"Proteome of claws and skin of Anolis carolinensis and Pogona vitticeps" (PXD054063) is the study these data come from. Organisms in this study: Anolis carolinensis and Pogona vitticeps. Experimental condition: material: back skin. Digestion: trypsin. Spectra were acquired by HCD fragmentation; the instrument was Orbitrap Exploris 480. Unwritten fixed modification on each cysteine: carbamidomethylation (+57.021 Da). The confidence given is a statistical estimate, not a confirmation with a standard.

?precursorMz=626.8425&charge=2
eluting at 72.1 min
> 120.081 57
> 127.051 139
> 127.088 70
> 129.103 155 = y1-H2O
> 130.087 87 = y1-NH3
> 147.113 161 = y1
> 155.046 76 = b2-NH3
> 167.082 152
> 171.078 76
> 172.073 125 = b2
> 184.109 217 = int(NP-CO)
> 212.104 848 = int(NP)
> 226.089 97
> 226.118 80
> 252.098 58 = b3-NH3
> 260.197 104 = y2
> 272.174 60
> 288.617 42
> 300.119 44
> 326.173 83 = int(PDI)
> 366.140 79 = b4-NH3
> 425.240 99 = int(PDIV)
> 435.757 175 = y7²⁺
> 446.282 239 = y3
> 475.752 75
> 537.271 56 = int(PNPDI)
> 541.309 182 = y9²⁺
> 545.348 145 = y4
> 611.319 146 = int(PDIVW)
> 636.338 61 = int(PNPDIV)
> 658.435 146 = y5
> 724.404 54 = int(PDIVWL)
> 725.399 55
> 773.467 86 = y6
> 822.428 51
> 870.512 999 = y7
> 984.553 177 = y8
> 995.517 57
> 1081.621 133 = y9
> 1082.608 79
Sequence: GNPNPDIVWLK
Certainty: high, 99%
Alternatives: n/a
Calculated mass: 1251.6612 Da; Precursor error: +7.4 ppm; Share of listed intensity explained: 81%; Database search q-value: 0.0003; Protein match: Titin (TTN, A0ABM5EUM0); Position in protein: 1528-1538; Organism: Pogona vitticeps; Stretches of unproven order: G1-N2